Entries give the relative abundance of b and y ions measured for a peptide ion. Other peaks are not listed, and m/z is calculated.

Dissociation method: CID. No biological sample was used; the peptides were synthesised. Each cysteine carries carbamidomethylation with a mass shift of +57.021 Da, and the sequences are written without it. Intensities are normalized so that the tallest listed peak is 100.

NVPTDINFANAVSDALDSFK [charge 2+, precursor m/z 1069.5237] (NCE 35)
311.171	1 <b3>
381.213	4 <y3>
412.219	1 <b4>
496.240	5 <y4>
527.246	1 <b5>
609.324	2 <y5>
619.307	1 <y12²⁺>
640.330	4 <b6>
680.361	6 <y6>
749.862	1 <y14²⁺>
754.373	2 <b7>
795.388	4 <y7>
806.404	1 <y15²⁺>
882.420	24 <y8>
901.441	4 <b8>
914.442	1 <y17²⁺>
962.968	100 <y18²⁺>
972.479	3 <b9>
981.489	11 <y9>
1012.502	5 <y19²⁺>
1052.526	11 <y10>
1086.521	1 <b10>
1157.559	3 <b11>
1166.569	15 <y11>
1237.606	17 <y12>
1256.627	6 <b12>
1343.659	1 <b13>
1384.674	10 <y13>
1458.686	1 <b14>
1498.717	18 <y14>
1529.723	1 <b15>
1611.801	4 <y15>
1642.807	2 <b16>
1726.828	2 <y16>
1757.834	2 <b17>
1827.876	1 <y17>
1844.866	1 <b18>
1924.929	4 <y18>
1991.935	1 <b19>

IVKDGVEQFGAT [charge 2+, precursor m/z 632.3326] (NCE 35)
191.103	2 <y2>
213.160	15 <b2>
248.124	2 <y3>
341.255	9 <b3>
371.211	1 <b7²⁺>
395.193	16 <y4>
435.240	1 <b8²⁺>
456.282	15 <b4>
508.774	8 <b9²⁺>
513.303	25 <b5>
523.251	41 <y5>
526.256	30 <y10²⁺>
537.285	10 <b10²⁺>
572.803	74 <b11²⁺>
575.791	12 <y11²⁺>
612.372	37 <b6>
652.294	20 <y6>
741.414	31 <b7>
751.362	7 <y7>
808.384	9 <y8>
869.473	41 <b8>
923.411	51 <y9>
1016.541	46 <b9>
1051.505	100 <y10>
1073.563	15 <b10>
1144.600	10 <b11>
1150.574	3 <y11>

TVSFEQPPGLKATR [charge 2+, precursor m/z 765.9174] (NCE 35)
276.167	1 <y2>
288.155	1 <b3>
347.204	3 <y3>
371.732	1 <y7²⁺>
420.259	4 <y8²⁺>
435.224	1 <b4>
475.299	5 <y4>
484.288	1 <y9²⁺>
548.809	2 <y10²⁺>
564.266	4 <b5>
588.383	1 <y5>
622.343	4 <y11²⁺>
628.338	1 <b12²⁺>
645.404	2 <y6>
665.859	33 <y12²⁺>
678.862	1 <b13²⁺>
692.325	6 <b6>
715.394	2 <y13²⁺>
742.457	11 <y7>
789.378	1 <b7>
839.510	100 <y8>
886.430	1 <b8>
943.452	1 <b9>
967.568	18 <y9>
1056.536	2 <b10>
1096.611	7 <y10>
1184.631	1 <b11>
1243.679	1 <y11>
1255.668	1 <b12>
1330.711	4 <y12>
1356.716	2 <b13>

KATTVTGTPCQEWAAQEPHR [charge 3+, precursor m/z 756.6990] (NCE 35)
251.155	1 <b5²⁺>
269.640	3 <y4²⁺>
301.187	2 <b3>
301.679	2 <b6²⁺>
312.178	4 <y2>
330.190	3 <b7²⁺>
369.188	7 <y6²⁺>
404.707	8 <y7²⁺>
409.231	76 <y3>
497.746	29 <y8²⁺>
501.303	20 <b5>
509.255	4 <b10²⁺>
538.273	44 <y4>
573.285	6 <b11²⁺>
602.351	16 <b6>
626.297	12 <y10²⁺>
637.806	15 <b12²⁺>
659.372	8 <b7>
666.332	62 <y5>
706.312	6 <y11²⁺>
730.846	11 <b13²⁺>
737.369	100 <y6>
760.420	9 <b8>
766.364	7 <b14²⁺>
805.362	10 <y13²⁺>
808.406	82 <y7>
833.873	20 <y14²⁺>
857.473	13 <b9>
865.912	6 <b16²⁺>
884.397	39 <y15²⁺>
930.433	33 <b17²⁺>
933.931	14 <y16²⁺>
984.455	14 <y17²⁺>
994.485	58 <y8>
1017.503	15 <b10>
1034.979	26 <y18²⁺>
1047.489	19 <b19²⁺>
1070.497	12 <y19²⁺>
1123.528	26 <y9>
1145.562	11 <b11>
1251.587	4 <y10>
1274.604	24 <b12>
1411.617	2 <y11>
1460.684	5 <b13>
1508.670	3 <y12>
1531.721	3 <b14>
1602.758	4 <b15>

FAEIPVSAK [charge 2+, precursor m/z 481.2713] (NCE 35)
147.113	1 <y1>
219.113	49 <b2>
251.155	5 <y5²⁺>
305.182	5 <y3>
348.155	34 <b3>
372.219	2 <y7²⁺>
404.250	1 <y4>
407.737	2 <y8²⁺>
461.239	28 <b4>
501.303	83 <y5>
558.292	1 <b5>
614.387	35 <y6>
657.361	2 <b6>
743.430	100 <y7>
744.393	51 <b7>
814.467	10 <y8>
815.430	6 <b8>

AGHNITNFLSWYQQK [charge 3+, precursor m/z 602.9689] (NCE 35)
202.119	1 <y3²⁺>
247.130	1 <b5²⁺>
266.125	1 <b3>
275.171	4 <y2>
283.650	1 <y4²⁺>
354.675	1 <b7²⁺>
376.690	9 <y5²⁺>
380.168	1 <b4>
403.230	14 <y3>
420.206	20 <y6²⁺>
428.209	18 <b8²⁺>
484.751	65 <b9²⁺>
493.252	3 <b5>
528.267	32 <b10²⁺>
550.282	8 <y8²⁺>
566.293	48 <y4>
594.299	13 <b6>
607.304	2 <y9²⁺>
621.307	15 <b11²⁺>
657.828	2 <y10²⁺>
702.838	19 <b12²⁺>
708.342	6 <b7>
714.370	1 <y11²⁺>
752.373	32 <y5>
766.868	14 <b13²⁺>
771.391	1 <y12²⁺>
830.897	27 <b14²⁺>
839.405	100 <y6>
855.411	24 <b8>
868.431	1 <y14²⁺>
952.489	9 <y7>
968.495	14 <b9>
1055.527	4 <b10>
1099.557	1 <y8>
1213.600	1 <y9>
1241.606	1 <b11>
1314.648	1 <y10>
1404.670	1 <b12>
1541.775	1 <y12>

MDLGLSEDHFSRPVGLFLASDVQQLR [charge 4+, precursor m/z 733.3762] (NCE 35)
208.634	1 <y3²⁺>
247.075	5 <b2>
272.664	2 <y4²⁺>
288.203	14 <y2>
322.198	6 <y5²⁺>
360.159	4 <b3>
379.711	2 <y6²⁺>
416.262	33 <y3>
417.180	11 <b4>
423.227	17 <y7²⁺>
458.746	15 <y8²⁺>
463.547	1 <b12³⁺>
515.288	5 <y9²⁺>
530.264	5 <b5>
544.320	100 <y4>
573.250	1 <b10²⁺>
616.766	1 <b11²⁺>
617.296	2 <b6>
634.645	30 <b17³⁺>
643.389	59 <y5>
645.364	5 <y11²⁺>
672.340	32 <b18³⁺>
690.713	6 <y18³⁺>
694.817	6 <b12²⁺>
723.409	2 <y13²⁺>
725.030	56 <b20³⁺>
743.343	2 <b13²⁺>
746.339	1 <b7>
758.416	64 <y6>
771.936	6 <y14²⁺>
772.069	6 <y20³⁺>
796.395	45 <b22³⁺>
821.388	2 <b15²⁺>
845.448	83 <y7>
849.986	1 <y15²⁺>
861.366	1 <b8>
877.930	31 <b16²⁺>
881.767	60 <b24³⁺>
893.502	1 <y16²⁺>
916.485	29 <y8>
919.462	64 <b25³⁺>
933.819	10 <y25³⁺>
967.036	1 <y17²⁺>
998.425	2 <b9>
1029.569	3 <y9>
1035.566	1 <y18²⁺>
1176.637	1 <y10>
1201.117	1 <y21²⁺>
1232.525	1 <b11>
1258.118	1 <b23²⁺>
1322.147	3 <b24²⁺>
1346.743	1 <y12>
1378.689	1 <b25²⁺>
1388.626	1 <b12>